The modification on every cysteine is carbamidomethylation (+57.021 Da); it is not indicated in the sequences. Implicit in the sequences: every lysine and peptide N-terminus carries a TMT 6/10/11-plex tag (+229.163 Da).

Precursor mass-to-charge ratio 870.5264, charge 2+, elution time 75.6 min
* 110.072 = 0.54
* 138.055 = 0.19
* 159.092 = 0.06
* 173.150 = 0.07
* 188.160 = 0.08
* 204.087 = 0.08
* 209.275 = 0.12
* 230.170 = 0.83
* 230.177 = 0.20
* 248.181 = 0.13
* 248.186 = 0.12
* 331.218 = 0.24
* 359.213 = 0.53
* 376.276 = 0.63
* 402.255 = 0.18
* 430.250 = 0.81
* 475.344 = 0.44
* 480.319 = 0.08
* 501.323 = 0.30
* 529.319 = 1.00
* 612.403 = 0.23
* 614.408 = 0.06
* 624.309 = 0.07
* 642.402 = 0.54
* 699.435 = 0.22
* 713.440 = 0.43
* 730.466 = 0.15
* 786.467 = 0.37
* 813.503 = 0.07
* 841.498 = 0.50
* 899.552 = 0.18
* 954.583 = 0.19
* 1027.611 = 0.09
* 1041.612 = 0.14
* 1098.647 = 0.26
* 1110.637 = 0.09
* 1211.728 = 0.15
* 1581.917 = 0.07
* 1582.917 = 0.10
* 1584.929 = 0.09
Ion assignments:
376.28 y1
475.34 y2
612.40 y3
699.44 y4
786.47 y5
899.55 y6
1027.61 y7
1098.65 y8
1211.73 y9
359.21 b1
430.25 b2
529.32 b3
642.40 b4
713.44 b5
841.50 b6
954.58 b7
1041.61 b8
1110.64 b9-H2O
331.22 a1
402.26 a2
501.32 a3
614.41 a4
813.50 a6
110.07 imm(H)
230.17 intact tag
Putative peptide: EAVIAQISSHVK (99%)
Modified residues: only the fixed ones; Chemical formula: C72[13C]8H136N18[15N]2O22; Calculated mass: 1739.0347 Da; Share of listed intensity explained: 85%; Measured neutral mass: 1739.038 Da

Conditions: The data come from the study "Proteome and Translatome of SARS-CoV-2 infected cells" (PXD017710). Taxon: Homo sapiens. The sample: run type: fraction series; material: cells; fraction: 8. The proteins underwent trypsin digestion. The mass spectrometer used was Q Exactive HF, with HCD as the fragmentation method.